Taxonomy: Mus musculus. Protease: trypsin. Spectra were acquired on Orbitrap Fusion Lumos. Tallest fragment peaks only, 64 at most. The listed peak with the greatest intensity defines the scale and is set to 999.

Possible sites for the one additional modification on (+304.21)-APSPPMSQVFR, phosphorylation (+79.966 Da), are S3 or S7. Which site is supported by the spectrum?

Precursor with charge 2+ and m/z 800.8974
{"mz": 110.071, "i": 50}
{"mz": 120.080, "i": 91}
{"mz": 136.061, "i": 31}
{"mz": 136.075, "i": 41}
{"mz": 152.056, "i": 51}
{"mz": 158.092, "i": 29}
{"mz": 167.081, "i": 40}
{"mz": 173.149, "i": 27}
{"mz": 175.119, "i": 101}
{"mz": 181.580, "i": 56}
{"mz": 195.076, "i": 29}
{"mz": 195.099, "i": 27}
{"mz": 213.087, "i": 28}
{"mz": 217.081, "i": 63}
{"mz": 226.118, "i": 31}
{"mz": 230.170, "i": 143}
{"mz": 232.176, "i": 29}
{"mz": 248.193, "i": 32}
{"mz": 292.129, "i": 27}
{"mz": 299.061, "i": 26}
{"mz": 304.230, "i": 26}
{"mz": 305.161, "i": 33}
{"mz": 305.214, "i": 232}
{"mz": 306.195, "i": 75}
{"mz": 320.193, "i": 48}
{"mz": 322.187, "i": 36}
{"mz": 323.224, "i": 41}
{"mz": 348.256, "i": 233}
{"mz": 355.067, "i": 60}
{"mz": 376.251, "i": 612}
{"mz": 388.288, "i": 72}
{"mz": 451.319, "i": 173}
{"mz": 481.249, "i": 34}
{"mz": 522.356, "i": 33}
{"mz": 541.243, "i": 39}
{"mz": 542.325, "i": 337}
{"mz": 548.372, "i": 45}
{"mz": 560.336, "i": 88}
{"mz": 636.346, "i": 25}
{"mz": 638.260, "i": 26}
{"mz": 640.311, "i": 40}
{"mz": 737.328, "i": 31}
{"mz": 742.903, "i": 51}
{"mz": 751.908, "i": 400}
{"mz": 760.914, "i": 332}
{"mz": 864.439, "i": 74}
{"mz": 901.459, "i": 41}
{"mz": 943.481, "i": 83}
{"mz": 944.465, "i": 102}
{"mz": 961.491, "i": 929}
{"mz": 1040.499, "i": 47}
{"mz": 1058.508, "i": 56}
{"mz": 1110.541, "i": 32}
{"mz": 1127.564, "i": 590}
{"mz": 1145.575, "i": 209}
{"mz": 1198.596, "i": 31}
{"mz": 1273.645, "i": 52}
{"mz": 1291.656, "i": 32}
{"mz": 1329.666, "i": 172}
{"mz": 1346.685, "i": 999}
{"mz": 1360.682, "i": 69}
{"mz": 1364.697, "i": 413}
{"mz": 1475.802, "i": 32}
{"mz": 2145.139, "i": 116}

The site is S3, and the peptide is written (+304.21)-APS(+79.97)PPMSQVFR. A fit to y8++ at 481.249, y7 at 864.439 and y8 at 961.491 is obtained with S3 and not with S7.

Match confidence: 99%
Ions assigned:
m/z 961.491: y8
m/z 376.251: b1
m/z 1127.564: y10-H3PO4
m/z 751.908: parent-H3PO4++
m/z 542.325: b3-H3PO4
m/z 348.256: a1
m/z 305.214: tag ion
m/z 944.465: y8-NH3
m/z 175.119: y1
m/z 120.080: imm(F)
m/z 943.481: y8-H2O
m/z 864.439: y7
m/z 640.311: int(PPMSQV)
m/z 541.243: int(PPMSQ)
m/z 322.187: y2
m/z 481.249: y8++
m/z 305.161: y2-NH3
m/z 158.092: y1-NH3
m/z 636.346: y5